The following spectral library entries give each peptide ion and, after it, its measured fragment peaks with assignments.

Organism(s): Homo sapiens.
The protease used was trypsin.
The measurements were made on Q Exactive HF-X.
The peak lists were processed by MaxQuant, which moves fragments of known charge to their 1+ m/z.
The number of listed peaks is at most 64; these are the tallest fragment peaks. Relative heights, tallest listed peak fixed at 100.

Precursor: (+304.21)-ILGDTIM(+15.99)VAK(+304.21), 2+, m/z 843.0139
110.072 14
120.081 10
175.119 13
190.053 32
230.170 47
232.177 8
233.180 12
254.150 10
276.217 7
300.448 8
303.138 6
305.214 48 whole tag
323.225 19
345.225 36
348.256 10
360.159 9
388.288 12
390.304 44 a1
392.246 8
418.299 94 b1
420.243 8
451.320 100 y1
522.358 50 y2
531.384 36 b2
550.390 27
564.406 6
588.406 11 b3
621.426 24 y3
649.458 14
703.432 49 b4
704.466 38 y4-CH4SO
768.461 8 y4
786.470 6 b5-H2O
804.480 38 b5
811.452 15
817.547 8 y5-CH4SO
853.549 11
889.569 21 a6
899.558 7 b6-H2O
917.564 28 b6
918.598 21 y6-CH4SO
982.590 9 y6
1000.603 27 b7-CH4SO
1045.660 6
1064.601 10 b7
1090.646 15 y8-CH4SO
1096.635 7
1099.671 19 b8-CH4SO
1113.660 23
1170.706 10 b9-CH4SO
1202.653 7
1203.727 22 y9-CH4SO
1212.729 12
1234.708 6 b9
1343.769 11
1386.809 11
1412.789 14
1459.883 54
1460.751 13
1464.762 22
1464.899 75
1523.877 11
1528.898 15
1621.020 82
Posterior probability: 99%

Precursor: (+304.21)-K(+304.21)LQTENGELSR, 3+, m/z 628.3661
110.072 6
112.087 8 imm R-NH3
158.093 15 y1-NH3
175.119 47 y1
230.170 42
232.177 8
233.180 14
245.125 12 y2-NH3
262.151 8 y2
300.441 6
301.115 6 internal-ENG
305.214 27 whole tag
322.241 7
323.225 11
358.209 6 y3-NH3
369.261 11 b1 2+
375.235 26 y3
376.252 11
388.288 14
418.299 9
425.804 6 b2 2+
451.321 20
477.300 10
561.299 14 y5
576.386 8
582.399 7
658.317 13 y6-NH3
667.395 12
675.342 38 y6
677.417 6
804.386 16 y7
806.459 8
822.607 6 a2
905.432 30 y8
978.658 16 b3
1015.481 6 y9-H2O
1016.466 10 y9-NH3
1033.492 18 y9
1095.633 54
1100.650 75
1146.575 40 y10
1179.761 9
1208.753 14 b5
1379.816 23 b7
1489.770 12
1496.793 10
1499.788 8
1508.857 12 b8
1540.797 11
1543.789 43
1551.811 27
1555.822 20
1560.814 80
1562.814 72
1568.833 100
1572.855 38
1573.848 55
1588.806 15
1591.811 12
1596.827 14
1704.927 10
1708.938 14
1721.949 69
1725.959 85
Posterior probability: 99%